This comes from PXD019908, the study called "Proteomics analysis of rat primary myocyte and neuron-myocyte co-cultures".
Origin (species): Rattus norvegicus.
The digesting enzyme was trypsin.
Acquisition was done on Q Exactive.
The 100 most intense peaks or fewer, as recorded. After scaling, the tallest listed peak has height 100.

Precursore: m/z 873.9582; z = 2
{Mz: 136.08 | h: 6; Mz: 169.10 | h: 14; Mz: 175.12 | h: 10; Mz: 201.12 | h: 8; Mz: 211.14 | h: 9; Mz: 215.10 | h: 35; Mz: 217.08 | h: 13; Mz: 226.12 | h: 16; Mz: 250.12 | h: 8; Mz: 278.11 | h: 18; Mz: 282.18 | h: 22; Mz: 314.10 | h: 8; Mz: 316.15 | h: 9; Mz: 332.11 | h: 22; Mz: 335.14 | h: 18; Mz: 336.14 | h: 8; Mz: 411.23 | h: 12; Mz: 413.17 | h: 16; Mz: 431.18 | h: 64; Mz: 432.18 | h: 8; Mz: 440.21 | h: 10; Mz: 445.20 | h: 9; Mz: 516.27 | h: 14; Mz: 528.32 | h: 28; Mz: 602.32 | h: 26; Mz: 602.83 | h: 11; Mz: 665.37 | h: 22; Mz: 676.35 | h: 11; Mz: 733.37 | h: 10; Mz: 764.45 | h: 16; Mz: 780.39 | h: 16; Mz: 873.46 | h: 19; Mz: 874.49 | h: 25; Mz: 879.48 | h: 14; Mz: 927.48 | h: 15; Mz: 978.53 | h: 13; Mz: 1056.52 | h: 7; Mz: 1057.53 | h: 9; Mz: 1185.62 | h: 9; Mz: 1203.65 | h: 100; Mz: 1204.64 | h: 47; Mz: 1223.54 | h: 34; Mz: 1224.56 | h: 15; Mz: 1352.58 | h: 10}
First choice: VDTDIPQVDVHGPNLK, highly likely, 90%
Mods: none; Monoisotopic mass: 1745.8948 Da; Precursor error: +4.0 ppm; Intensity explained: 56%; From protein: AHNAK nucleoprotein (Ahnak, A0ABK0LFP9); Measured neutral mass: 1745.902 Da; Stretches of unproven order: V1-D2, P6-Q7, G12-K16
Identified fragments: int(IP) 211.14, b2 215.10, int(DT) 217.08, int(PQ) 226.12, int(DTD-H2O) 314.10, b3 316.15, int(DTD) 332.11, b4-H2O 413.17, b4 431.18, b4 iso1 432.18, int(PQVD) 440.21, int(DTDI) 445.20, y5 528.32, y11²⁺ 602.32, y11²⁺ iso1 602.83, y6 665.37, y7 764.45, y8 879.48, y9 978.53, y11-H2O 1185.62, y11 1203.65